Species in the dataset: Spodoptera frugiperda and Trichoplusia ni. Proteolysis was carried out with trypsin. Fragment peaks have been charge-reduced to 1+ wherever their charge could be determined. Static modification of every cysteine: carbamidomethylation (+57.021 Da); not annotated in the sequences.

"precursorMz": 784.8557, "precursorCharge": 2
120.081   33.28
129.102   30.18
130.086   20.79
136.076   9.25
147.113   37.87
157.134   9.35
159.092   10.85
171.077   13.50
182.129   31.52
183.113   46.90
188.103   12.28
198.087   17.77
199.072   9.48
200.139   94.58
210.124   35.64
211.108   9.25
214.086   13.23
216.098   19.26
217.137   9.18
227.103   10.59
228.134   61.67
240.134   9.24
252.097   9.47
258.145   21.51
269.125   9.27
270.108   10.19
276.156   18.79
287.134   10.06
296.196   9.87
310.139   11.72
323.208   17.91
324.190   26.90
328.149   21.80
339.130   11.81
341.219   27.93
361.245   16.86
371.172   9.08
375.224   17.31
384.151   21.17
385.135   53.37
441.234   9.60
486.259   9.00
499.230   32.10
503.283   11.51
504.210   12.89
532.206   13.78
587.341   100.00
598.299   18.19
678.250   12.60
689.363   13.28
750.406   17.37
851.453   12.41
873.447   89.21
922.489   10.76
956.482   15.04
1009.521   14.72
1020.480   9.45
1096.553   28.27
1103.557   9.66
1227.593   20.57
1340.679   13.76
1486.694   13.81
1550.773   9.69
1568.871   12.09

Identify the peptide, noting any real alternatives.
QSADFM(+15.99)PSWQVEK
Estimated confidence: confident, 99%
Other candidates: -

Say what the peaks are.
  120.081 immonium F
  129.102 y1-H2O
  130.086 y1-NH3
  147.113 y1
  159.092 immonium W
  188.103 a2
  198.087 b2-H2O
  199.072 b2-NH3
  216.098 b2
  258.145 y2-H2O
  269.125 b3-H2O
  270.108 b3-NH3
  276.156 y2
  287.134 b3
  371.172 int(PSW)
  375.224 y3
  384.151 b4-H2O
  385.135 b4-NH3
  486.259 y4-NH3
  499.230 int(PSWQ)
  503.283 y4
  532.206 b5-NH3
  598.299 int(PSWQV)
  678.250 b6-H2O
  689.363 y5
  873.447 y7
  956.482 y8-CH4SO
  1020.480 y8
  1103.557 y9-CH4SO

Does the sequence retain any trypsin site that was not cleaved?
None.

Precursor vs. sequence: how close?
theoretical_mz=784.8561; error=-0.5 ppm.

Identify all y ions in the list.
y1, y2, y3, y4, y5, y7 and y8.

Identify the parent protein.
SFRICE_019285 (SFRICE_019285, A0A2H1WYU1, Spodoptera frugiperda), residues 329 to 341; number of other genes with the same peptide: 2.